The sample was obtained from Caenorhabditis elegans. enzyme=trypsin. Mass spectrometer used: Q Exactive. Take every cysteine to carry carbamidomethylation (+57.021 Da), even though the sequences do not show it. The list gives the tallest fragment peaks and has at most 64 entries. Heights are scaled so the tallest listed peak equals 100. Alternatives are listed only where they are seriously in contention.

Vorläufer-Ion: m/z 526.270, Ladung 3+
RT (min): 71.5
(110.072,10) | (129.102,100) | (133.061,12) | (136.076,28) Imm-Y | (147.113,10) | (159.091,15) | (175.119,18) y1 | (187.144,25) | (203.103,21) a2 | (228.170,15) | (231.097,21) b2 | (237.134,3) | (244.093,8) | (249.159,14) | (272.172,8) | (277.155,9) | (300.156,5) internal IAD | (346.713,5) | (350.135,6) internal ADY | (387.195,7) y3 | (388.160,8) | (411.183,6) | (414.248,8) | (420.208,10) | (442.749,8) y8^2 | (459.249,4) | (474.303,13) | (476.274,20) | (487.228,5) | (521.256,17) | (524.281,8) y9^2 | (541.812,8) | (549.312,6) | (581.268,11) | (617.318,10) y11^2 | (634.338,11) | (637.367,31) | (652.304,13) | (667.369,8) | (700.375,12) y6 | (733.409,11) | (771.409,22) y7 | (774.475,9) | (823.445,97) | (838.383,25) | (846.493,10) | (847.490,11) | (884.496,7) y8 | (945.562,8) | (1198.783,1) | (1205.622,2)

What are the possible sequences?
{"TEIADYIAANKPDR": "99%"}
Apparently also in the isolation window: VKWYSVLR, charge 2, m/z 525.81; its peaks: b2 228.17, b3 414.25, y4 474.30, y5 637.37, y6 823.45